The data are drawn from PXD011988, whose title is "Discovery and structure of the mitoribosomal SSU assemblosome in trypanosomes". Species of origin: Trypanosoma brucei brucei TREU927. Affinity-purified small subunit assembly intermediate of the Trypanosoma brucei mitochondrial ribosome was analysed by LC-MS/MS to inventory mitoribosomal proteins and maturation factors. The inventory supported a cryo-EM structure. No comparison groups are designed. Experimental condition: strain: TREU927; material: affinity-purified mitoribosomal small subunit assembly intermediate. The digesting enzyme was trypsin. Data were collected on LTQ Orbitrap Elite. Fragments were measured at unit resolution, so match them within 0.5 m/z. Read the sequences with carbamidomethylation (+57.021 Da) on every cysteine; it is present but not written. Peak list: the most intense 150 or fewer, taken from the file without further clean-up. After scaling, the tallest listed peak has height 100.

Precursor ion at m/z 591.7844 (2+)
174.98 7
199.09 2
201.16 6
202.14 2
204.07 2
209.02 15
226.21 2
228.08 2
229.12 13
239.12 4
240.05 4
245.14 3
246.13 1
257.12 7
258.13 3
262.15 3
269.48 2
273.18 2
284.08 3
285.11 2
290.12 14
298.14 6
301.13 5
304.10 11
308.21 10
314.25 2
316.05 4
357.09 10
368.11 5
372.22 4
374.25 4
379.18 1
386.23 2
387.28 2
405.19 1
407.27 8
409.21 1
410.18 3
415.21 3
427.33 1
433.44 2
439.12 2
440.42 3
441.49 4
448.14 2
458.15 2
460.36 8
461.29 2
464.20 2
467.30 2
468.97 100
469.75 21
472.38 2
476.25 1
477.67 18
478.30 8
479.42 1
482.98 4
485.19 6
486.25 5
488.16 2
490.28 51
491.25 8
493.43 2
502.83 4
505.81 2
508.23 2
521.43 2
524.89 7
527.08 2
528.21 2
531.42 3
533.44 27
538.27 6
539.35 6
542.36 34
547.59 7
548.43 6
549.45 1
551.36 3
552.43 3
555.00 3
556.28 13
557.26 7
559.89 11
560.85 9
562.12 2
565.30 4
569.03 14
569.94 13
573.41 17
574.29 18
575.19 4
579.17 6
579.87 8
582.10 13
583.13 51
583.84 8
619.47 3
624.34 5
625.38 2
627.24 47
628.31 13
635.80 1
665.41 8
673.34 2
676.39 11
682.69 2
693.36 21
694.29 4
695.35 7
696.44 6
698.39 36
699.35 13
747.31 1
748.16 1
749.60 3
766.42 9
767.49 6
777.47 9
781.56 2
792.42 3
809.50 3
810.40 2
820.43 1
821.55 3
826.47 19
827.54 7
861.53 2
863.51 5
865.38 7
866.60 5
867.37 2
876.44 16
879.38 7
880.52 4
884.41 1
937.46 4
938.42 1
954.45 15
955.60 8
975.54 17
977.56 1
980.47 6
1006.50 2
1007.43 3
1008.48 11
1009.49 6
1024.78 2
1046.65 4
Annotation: {"201.16": "a2+", "229.12": "b2+", "304.10": "y2+", "357.09": "b3+", "467.30": "b4-H2O+", "468.97": "y7-H2O++", "477.67": "y7++", "485.19": "b4+", "490.28": "y3+", "491.25": "y3+ 13C", "533.44": "y8-H2O++", "538.27": "b5-H2O+", "539.35": "b5-NH3+", "542.36": "y8++", "556.28": "b5+", "583.13": "prec-H2O++", "627.24": "y4+", "628.31": "y4+ 13C", "676.39": "b6-NH3+", "693.36": "b6+", "694.29": "b6+ 13C", "698.39": "y5+", "699.35": "y5+ 13C", "826.47": "y6+", "827.54": "y6+ 13C", "879.38": "b7+", "880.52": "b7+ 13C", "937.46": "y7-NH3+", "938.42": "y7-NH3+ 13C", "954.45": "y7+", "955.60": "y7+ 13C", "1008.48": "b8+", "1009.49": "b8+ 13C"}
Best match: VEQQAHWER
ID confidence: 99%
Calculated mass: 1181.5578 Da
Precursor mass error: -3.0 ppm
Cleavages seen: 8 of 8
Organism: Trypanosoma brucei